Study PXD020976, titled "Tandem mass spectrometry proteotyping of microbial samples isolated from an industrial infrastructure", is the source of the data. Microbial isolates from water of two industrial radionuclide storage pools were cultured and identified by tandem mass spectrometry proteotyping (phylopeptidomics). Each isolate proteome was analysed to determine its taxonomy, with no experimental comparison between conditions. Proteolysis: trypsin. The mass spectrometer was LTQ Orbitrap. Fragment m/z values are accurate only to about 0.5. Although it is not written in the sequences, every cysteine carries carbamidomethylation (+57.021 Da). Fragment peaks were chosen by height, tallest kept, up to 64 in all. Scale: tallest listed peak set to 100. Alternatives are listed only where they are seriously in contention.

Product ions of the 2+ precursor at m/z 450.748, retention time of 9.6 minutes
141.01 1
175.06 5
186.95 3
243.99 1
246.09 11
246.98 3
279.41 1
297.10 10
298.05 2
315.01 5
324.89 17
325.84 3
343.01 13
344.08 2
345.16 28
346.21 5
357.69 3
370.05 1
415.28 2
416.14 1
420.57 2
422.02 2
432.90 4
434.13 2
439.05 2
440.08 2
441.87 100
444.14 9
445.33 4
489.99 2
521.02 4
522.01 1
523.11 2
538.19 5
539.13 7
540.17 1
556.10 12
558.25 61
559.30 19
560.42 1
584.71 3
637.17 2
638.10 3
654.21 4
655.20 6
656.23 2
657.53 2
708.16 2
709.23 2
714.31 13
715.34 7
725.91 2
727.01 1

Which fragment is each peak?
- y1 +R, 175.06
- y2 +A, 246.09
- y3 +V, 345.16
- y4 +V, 444.14
- y5 +N, 558.25
- y7 +GV, 714.31
- y7^2, 357.69
- y8^2 +D, 415.28
- b2 +AD, 186.95
- b4 +GV, 343.01
- b6 +NV, 556.10
- b7 +V, 655.20
- b6-H2O, 538.19
- b6-NH3, 539.13
- b8-H2O, 708.16
- a4, 315.01
- parent-H2O^2, 441.87
- y5 M+1, 559.30
- b7 M+1, 656.23
- y7 M+1, 715.34

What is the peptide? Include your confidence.
ADGVNVVAR 99%

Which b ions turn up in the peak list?
b2, b4, b6 and b7.

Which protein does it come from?
ABC transporter substrate-binding protein (GJQ57_10240, A0A7X2HM36, Ralstonia pickettii), residues 216 to 224; the same sequence is also encoded elsewhere (other genes: 1).

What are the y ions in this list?
y1, y2, y3, y4, y5, y7 and y8.

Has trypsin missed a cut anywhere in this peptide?
No site was missed.